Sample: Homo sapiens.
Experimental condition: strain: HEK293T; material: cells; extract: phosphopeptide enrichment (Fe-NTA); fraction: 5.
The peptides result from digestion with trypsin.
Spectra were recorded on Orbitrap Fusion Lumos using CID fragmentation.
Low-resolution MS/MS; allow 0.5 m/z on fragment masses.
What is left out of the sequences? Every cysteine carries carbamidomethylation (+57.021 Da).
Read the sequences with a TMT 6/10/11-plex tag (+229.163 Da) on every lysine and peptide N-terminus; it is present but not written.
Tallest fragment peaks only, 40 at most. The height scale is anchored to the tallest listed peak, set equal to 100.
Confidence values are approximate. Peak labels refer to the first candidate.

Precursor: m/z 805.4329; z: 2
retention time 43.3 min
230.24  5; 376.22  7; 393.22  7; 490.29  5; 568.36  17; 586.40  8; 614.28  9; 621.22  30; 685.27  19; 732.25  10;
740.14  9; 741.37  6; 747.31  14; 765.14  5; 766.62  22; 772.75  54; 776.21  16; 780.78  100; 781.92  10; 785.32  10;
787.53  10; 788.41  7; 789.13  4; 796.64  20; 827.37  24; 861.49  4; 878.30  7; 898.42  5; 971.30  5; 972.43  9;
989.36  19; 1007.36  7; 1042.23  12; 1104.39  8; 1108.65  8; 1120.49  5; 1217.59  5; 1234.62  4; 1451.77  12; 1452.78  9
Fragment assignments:
586.40: a4
614.28: b4
685.27: b5
796.64: p-H2O++
827.37: y6-H3PO4
898.42: y7-H3PO4
1007.36: b9-H3PO4
1108.65: y9-H3PO4
1217.59: b10-NH3
1234.62: b10
What it could be:
  SSPLAPVS[+79.9663]GEK (0.90)
Theoretical neutral mass: 1608.8530 Da
Share of listed intensity explained: 20%
Bond coverage: 3 of 10
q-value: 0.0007
Source protein: Lipase maturation factor 2 (LMF2, Q9BU23)
Location: 663-673
Measured neutral mass: 1608.851 Da
Order taken from the database: S1-L4, P6-E10